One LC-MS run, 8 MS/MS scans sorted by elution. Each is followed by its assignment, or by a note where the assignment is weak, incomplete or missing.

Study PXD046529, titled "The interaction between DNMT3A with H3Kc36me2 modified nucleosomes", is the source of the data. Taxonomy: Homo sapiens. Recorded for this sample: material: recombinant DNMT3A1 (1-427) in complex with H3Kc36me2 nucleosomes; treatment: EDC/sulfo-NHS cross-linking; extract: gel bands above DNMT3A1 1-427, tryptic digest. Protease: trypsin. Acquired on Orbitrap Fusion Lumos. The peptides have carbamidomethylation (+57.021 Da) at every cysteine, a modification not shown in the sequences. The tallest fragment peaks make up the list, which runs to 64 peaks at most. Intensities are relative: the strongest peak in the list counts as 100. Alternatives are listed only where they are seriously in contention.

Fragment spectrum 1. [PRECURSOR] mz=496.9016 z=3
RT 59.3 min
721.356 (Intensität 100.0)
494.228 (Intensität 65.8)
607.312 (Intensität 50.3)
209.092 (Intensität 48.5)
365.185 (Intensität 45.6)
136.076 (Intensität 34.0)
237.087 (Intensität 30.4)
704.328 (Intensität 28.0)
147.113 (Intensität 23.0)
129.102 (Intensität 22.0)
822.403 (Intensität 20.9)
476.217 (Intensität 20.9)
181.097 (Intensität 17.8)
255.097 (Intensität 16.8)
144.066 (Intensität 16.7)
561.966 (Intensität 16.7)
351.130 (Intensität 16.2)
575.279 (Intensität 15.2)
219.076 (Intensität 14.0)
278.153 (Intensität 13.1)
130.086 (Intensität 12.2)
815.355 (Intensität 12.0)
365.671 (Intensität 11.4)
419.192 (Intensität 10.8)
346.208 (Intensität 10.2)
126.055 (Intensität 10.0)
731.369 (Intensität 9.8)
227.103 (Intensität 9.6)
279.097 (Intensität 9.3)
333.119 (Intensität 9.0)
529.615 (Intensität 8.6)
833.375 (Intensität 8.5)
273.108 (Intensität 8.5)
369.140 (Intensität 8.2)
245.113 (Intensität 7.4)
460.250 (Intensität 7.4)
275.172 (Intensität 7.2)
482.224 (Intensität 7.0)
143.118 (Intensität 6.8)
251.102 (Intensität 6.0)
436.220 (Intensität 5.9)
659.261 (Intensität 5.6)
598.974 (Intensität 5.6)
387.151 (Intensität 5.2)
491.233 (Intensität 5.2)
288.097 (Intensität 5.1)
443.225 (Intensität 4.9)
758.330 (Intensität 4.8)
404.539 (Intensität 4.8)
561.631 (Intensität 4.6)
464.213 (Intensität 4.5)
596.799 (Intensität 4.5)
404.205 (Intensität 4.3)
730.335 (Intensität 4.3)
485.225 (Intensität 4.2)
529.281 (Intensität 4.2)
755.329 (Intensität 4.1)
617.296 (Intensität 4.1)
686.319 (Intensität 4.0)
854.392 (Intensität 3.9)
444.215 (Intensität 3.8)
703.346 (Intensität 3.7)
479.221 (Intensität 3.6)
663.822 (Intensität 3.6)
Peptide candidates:
  YDIKDVGVDNAGAK with an aluminium ion in place of three protons (+23.958 Da) (unlocalised), fairly high
Peak identities:
- y1-H2O, 129.102
- y1-NH3, 130.086
- imm. Y, 136.076
- y1, 147.113
- a2, 251.102
- y3, 275.172
- b2, 279.097
- y4, 346.208
- y12+++, 404.205
- y12+++ M+1, 404.539
- y5-NH3, 443.225
- y5, 460.250
- y6, 575.279
- y12-H2O++, 596.799
- b5, 659.261
- a6, 730.335
- y8, 731.369
- b6, 758.330
- b7, 815.355

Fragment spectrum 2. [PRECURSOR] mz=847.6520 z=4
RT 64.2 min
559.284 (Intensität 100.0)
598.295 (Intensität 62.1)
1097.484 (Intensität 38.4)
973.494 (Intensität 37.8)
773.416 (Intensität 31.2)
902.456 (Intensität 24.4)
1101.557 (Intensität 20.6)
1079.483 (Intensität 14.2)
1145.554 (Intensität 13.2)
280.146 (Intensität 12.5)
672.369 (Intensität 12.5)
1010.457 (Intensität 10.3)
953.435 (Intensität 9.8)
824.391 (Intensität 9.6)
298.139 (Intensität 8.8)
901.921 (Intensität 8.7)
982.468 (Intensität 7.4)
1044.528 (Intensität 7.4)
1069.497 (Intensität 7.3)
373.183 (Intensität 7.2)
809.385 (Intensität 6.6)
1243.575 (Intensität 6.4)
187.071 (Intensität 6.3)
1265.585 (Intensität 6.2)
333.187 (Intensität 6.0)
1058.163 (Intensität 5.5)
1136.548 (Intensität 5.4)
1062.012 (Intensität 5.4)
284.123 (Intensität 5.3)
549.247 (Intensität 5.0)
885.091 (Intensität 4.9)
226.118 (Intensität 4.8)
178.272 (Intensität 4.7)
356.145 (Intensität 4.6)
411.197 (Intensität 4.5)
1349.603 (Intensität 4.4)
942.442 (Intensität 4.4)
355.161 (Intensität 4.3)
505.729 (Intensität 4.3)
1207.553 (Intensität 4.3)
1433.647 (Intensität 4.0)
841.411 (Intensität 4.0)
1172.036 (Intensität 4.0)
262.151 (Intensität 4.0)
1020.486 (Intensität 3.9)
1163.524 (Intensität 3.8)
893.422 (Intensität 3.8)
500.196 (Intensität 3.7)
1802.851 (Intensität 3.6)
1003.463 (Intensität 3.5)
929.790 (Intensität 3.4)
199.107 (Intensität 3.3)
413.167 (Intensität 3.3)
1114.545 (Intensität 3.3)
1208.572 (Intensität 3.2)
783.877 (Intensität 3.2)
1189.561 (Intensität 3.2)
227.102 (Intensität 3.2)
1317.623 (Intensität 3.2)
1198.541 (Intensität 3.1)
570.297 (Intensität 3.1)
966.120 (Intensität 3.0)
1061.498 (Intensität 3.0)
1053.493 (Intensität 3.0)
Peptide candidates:
  RSEPQPEEGSPAGGQ(-nh3)KGGAPAEGEGAAETLPEASR, low
Peak identities:
- int. EG, 187.071
- int. EP-CO, 199.107
- int. PQ, 226.118
- int. EP, 227.102
- y2, 262.151
- y5++, 280.146
- int. PAE, 298.139
- y3, 333.187
- int. EPQ, 355.161
- int. PEE, 356.145
- b3, 373.183
- int. PEEG, 413.167
- int. PEEGS, 500.196
- b9++, 505.729
- b10++, 549.247
- y5, 559.284
- a5, 570.297
- b5, 598.295
- y6, 672.369
- y7, 773.416
- y16-H2O++, 783.877
- b7, 824.391
- b19-H2O++, 893.422
- y8, 902.456
- b20-NH3++, 942.442
- b8, 953.435
- y9, 973.494
- b9, 1010.457
- y10, 1044.528
- y23-NH3++, 1053.493
- y23++, 1062.012
- a10, 1069.497
- b23++, 1079.483
- b10, 1097.484
- y11, 1101.557
- b25-H2O++, 1163.524
- y26++, 1189.561
- b27++, 1243.575
- b12, 1265.585
- b29-H2O++, 1349.603

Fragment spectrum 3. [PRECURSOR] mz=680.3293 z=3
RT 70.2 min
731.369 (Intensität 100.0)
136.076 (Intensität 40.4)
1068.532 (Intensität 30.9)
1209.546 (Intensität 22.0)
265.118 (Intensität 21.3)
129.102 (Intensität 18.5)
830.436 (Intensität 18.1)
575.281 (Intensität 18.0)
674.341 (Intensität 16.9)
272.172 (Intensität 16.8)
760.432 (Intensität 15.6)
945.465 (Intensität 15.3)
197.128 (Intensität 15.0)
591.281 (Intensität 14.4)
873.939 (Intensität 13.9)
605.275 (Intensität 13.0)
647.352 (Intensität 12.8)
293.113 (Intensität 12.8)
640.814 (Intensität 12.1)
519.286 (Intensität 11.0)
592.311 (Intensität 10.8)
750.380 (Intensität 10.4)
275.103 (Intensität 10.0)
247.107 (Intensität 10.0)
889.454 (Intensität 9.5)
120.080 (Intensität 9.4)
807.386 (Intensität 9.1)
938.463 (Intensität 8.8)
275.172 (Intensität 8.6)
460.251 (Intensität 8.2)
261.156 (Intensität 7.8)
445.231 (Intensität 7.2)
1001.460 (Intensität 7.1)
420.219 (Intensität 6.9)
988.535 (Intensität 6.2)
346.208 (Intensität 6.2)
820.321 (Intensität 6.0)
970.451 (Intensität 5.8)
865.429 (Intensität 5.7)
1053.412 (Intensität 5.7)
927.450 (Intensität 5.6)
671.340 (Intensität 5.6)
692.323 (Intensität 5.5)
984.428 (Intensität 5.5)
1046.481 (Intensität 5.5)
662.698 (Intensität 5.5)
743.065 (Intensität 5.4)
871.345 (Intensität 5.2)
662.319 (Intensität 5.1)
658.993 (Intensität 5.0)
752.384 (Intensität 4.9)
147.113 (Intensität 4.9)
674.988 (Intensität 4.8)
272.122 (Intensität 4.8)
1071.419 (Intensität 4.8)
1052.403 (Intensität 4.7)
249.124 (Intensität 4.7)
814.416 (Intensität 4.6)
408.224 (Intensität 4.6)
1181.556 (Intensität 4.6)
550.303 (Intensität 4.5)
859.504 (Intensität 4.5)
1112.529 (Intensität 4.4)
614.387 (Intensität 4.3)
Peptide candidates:
  YEN(-nh3)GKYDIKDVGVDNAGAK, low
Peak identities:
- y1-H2O, 129.102
- imm. Y, 136.076
- y1, 147.113
- a2, 265.118
- int. DVG, 272.122
- b2-H2O, 275.103
- y3, 275.172
- b2, 293.113
- y4, 346.208
- y5, 460.251
- y6, 575.281
- b10++, 605.275
- y7, 674.341
- y8, 731.369
- y9, 830.436
- y17-NH3++, 865.429
- y17++, 873.939
- y10-H2O, 927.450
- y18++, 938.463
- y10, 945.465
- a10, 1181.556
- b10, 1209.546

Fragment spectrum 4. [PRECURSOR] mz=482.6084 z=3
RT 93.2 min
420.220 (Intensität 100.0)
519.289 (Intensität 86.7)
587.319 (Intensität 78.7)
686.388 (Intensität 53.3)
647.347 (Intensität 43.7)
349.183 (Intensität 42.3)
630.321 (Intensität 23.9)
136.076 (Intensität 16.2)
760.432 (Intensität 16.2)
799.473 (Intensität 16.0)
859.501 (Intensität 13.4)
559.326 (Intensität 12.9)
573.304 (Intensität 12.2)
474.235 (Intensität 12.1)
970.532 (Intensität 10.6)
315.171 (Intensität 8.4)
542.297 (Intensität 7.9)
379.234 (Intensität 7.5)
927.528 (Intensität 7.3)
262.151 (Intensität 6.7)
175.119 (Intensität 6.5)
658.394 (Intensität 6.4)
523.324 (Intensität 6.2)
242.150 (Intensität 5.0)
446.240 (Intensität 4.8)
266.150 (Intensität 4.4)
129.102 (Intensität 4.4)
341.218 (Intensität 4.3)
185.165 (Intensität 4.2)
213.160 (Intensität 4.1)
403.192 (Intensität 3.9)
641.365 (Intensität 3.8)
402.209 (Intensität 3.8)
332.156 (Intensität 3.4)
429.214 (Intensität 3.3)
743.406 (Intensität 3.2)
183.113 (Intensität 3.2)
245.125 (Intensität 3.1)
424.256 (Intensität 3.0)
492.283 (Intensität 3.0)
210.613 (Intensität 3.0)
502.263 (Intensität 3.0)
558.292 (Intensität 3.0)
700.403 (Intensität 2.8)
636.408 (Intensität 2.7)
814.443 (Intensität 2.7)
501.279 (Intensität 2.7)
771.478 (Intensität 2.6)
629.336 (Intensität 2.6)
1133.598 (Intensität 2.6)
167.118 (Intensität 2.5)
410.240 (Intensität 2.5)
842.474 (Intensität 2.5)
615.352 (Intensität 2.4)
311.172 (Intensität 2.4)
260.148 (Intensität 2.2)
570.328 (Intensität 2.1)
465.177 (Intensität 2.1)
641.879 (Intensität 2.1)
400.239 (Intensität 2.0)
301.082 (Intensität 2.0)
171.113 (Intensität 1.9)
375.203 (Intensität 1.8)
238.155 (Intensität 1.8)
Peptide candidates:
  KAIYE(-h2o)VLQVASSR, fairly high
Modifications: dehydration on E5
Molecular formula: C65H108N18O19
Matched intensity: 86%
Peak identities:
- imm. Y, 136.076
- int. VA, 171.113
- y1, 175.119
- b2-NH3, 183.113
- int. VL-CO, 185.165
- y4++, 210.613
- int. VL, 213.160
- int. LQ, 242.150
- y2-NH3, 245.125
- y5++, 260.148
- y2, 262.151
- y6-H2O++, 315.171
- y3-NH3, 332.156
- int. VLQ, 341.218
- y3, 349.183
- b7++, 400.239
- y4-H2O, 402.209
- y4-NH3, 403.192
- y4, 420.220
- y5-H2O, 501.279
- y5-NH3, 502.263
- y5, 519.289
- y10-H2O++, 558.292
- a5, 559.326
- b5, 587.319
- y6-H2O, 629.336
- y6-NH3, 630.321
- y6, 647.347
- a6, 658.394
- b6, 686.388
- y7-NH3, 743.406
- y7, 760.432
- a7, 771.478
- b7, 799.473
- y8-NH3, 842.474
- y8, 859.501
- b8, 927.528
- y9, 970.532
- y10, 1133.598

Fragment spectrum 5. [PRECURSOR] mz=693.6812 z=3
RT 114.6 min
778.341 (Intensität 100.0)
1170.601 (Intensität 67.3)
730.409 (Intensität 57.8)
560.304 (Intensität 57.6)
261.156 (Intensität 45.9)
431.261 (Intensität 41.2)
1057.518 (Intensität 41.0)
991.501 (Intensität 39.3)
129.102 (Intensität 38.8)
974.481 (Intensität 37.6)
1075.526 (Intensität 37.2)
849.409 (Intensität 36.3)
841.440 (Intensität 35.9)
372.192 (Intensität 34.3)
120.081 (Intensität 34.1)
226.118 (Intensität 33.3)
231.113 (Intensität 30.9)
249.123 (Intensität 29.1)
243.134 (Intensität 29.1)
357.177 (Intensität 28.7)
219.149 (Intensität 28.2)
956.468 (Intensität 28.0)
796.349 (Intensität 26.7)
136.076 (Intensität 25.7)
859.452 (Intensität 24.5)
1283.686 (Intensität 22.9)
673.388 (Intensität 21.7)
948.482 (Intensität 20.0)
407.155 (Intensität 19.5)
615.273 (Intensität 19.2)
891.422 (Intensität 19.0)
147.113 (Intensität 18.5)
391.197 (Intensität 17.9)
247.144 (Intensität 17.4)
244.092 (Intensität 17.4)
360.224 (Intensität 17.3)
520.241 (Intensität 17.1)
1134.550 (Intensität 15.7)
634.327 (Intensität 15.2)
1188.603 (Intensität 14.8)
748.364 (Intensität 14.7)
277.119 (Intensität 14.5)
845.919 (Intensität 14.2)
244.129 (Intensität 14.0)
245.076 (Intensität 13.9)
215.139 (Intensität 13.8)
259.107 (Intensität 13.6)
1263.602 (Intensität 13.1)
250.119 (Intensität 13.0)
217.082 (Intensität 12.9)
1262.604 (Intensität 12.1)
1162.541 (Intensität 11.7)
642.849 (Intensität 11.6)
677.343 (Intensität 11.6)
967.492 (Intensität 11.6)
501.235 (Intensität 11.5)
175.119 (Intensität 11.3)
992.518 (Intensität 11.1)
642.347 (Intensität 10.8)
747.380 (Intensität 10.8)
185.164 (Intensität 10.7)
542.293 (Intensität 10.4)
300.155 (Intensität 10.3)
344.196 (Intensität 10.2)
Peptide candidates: no confident match

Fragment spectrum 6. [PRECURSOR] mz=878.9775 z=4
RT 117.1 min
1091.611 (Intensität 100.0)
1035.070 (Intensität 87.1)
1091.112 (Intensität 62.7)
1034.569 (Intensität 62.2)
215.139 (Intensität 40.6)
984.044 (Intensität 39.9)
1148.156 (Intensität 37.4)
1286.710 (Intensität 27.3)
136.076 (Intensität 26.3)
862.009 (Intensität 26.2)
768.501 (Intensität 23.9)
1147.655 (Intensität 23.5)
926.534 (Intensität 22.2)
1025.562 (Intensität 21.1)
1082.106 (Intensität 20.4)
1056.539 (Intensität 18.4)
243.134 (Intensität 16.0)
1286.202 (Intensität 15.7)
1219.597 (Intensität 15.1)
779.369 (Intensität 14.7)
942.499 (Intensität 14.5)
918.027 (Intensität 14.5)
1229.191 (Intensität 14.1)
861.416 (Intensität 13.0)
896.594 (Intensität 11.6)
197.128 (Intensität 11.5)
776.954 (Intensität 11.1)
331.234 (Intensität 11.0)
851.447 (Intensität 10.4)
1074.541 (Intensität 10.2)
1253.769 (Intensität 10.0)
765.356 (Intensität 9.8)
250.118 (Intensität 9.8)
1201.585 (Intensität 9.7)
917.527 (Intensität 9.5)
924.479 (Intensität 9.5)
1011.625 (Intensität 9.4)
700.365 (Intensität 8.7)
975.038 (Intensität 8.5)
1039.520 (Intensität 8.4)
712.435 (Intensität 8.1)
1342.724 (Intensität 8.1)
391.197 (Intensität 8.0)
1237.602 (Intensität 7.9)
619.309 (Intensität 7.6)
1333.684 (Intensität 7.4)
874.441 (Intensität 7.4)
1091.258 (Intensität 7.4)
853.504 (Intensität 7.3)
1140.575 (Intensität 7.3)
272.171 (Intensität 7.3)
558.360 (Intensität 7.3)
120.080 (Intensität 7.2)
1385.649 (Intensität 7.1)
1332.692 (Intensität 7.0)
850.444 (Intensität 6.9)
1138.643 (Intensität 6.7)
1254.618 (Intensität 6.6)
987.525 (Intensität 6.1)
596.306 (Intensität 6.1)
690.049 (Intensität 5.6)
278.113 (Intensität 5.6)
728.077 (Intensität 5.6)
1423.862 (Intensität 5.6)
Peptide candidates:
  ELAKEFLE(-h2o)NYLLTDEGLEAVNKDKPLGAVALK, low
  ELAKE(-h2o)FLENYLLTDEGLEAVNKDKPLGAVALK, low
Localization is not certain.
Peak identities, assuming the first:
- imm. F, 120.080
- imm. Y, 136.076
- a2, 215.139
- b2, 243.134
- int. NY-CO, 250.118
- int. NY, 278.113
- y3, 331.234
- int. NYL, 391.197
- y6, 558.360
- y20+++, 690.049
- b6-H2O, 700.365
- y14++, 712.435
- y8, 768.501
- y15++, 776.954
- y17-NH3++, 853.504
- y17++, 862.009
- y9, 896.594
- y18-H2O++, 917.527
- y18-NH3++, 918.027
- b8-H2O, 924.479
- y18++, 926.534
- b8, 942.499
- y19-H2O++, 975.038
- y19++, 984.044
- y10, 1011.625
- y20-H2O++, 1025.562
- y20++, 1034.569
- y20++ M+1, 1035.070
- b9-NH3, 1039.520
- b9, 1056.539
- y21-H2O++, 1082.106
- y21++, 1091.112
- y21++ M+1, 1091.611
- y22-H2O++, 1138.643
- y22++, 1147.655
- y22++ M+1, 1148.156
- b10-H2O, 1201.585
- b10, 1219.597
- y23++, 1229.191
- y12, 1253.769
- y24++, 1286.202
- y24++ M+1, 1286.710
- b11, 1332.692
- b11 M+1, 1333.684
- y14, 1423.862

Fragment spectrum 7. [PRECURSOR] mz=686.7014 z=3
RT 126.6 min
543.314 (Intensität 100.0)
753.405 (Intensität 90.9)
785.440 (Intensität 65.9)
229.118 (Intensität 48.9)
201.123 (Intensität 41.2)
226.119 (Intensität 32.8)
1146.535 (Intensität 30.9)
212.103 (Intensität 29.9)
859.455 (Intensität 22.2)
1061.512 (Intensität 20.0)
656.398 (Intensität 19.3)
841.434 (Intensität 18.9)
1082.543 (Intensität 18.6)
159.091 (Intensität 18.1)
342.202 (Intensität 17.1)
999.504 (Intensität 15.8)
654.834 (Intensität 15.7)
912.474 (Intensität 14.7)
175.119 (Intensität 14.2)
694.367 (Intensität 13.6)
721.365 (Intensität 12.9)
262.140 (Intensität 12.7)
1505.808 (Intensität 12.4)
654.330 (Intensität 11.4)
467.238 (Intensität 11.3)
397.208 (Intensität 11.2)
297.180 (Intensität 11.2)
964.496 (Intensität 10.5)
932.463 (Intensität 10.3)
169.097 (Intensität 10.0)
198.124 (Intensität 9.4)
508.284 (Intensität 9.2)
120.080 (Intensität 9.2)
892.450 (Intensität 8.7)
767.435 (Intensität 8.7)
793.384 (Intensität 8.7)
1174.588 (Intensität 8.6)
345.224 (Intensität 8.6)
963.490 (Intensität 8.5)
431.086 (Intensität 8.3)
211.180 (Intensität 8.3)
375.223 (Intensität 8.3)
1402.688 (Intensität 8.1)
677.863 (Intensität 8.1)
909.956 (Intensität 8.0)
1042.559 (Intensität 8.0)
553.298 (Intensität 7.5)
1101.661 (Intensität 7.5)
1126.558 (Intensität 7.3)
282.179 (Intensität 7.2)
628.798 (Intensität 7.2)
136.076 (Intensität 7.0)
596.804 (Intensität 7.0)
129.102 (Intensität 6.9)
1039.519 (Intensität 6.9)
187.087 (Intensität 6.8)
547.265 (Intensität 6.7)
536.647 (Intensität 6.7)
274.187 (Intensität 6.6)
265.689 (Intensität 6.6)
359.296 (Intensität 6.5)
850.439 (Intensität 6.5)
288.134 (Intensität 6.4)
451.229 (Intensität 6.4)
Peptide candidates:
  DLLPNPPKTWE(-h2o)EIPALDK, medium
  DLLPNPPKTWEE(-h2o)IPALDK, very low
  DLLPNPPKT(-h2o)WEEIPALDK, very low
Localization is not certain.
Peak identities, assuming the first:
- y1-H2O, 129.102
- imm. W, 159.091
- int. PA, 169.097
- a2, 201.123
- int. PN, 212.103
- b2, 229.118
- y2, 262.140
- int. IPA, 282.179
- int. TW, 288.134
- b3, 342.202
- y3, 375.223
- int. PALD, 397.208
- y5, 543.314
- b5, 553.298
- y6, 656.398
- int. PPKTWE(-h2o), 721.365
- y13++, 753.405
- y7-H2O, 767.435
- y7, 785.440
- y15-NH3++, 850.439
- y9, 1082.543
- b12, 1402.688
- y13, 1505.808

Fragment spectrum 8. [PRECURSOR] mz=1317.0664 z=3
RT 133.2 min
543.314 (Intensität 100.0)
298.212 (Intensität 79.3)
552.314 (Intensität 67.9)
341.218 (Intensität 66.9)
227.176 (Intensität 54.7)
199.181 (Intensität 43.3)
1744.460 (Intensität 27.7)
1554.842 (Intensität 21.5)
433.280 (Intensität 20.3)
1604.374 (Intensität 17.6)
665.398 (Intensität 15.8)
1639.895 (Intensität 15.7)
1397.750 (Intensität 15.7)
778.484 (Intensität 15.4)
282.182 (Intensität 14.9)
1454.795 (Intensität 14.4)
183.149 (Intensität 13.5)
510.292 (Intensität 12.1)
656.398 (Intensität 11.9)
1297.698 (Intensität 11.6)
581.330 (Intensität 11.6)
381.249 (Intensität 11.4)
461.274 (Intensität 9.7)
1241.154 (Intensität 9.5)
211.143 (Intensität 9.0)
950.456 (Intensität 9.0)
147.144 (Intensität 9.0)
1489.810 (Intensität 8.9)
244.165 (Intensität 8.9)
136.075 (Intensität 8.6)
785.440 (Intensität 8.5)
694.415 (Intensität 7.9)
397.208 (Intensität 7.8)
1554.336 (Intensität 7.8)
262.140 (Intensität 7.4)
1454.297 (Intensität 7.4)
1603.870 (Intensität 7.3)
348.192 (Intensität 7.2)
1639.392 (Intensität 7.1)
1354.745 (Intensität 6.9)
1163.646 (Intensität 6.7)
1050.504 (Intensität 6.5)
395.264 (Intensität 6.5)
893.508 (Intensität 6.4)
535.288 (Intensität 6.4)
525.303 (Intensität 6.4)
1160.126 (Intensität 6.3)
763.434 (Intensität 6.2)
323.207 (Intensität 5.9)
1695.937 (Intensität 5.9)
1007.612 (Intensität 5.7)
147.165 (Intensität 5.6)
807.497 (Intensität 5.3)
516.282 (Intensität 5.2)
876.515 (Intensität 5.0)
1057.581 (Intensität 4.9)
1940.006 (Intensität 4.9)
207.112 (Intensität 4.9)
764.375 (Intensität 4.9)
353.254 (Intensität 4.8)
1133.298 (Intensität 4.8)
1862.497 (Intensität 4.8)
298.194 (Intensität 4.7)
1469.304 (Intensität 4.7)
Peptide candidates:
  LIAYPIAVEALSLIYNKDLLPNPPKTWEEIPALDK isolated at M+1, fairly high
Modifications: none
Molecular formula: C187H295N41O52
Matched intensity: 66%
Peak identities:
- imm. Y, 136.075
- int. PI-CO, 183.149
- a2, 199.181
- int. PI, 211.143
- b2, 227.176
- y2, 262.140
- int. PIA, 282.182
- b3, 298.212
- int. PPK, 323.207
- int. IAY, 348.192
- int. PIAV, 381.249
- int. IPAL, 395.264
- int. PALD, 397.208
- a4, 433.280
- b4, 461.274
- int. PIAVE, 510.292
- y5-H2O, 525.303
- y5, 543.314
- int. PIAVEA, 581.330
- y6, 656.398
- y7, 785.440
- y21++, 1241.154
- y22++, 1297.698
- y24++, 1397.750
- y25++, 1454.297
- y25++ M+1, 1454.795
- y26++, 1489.810
- y27++, 1554.336
- y27++ M+1, 1554.842
- y28++, 1603.870
- y28++ M+1, 1604.374
- y29++, 1639.392
- y29++ M+1, 1639.895
- y30++, 1695.937
- y31++, 1744.460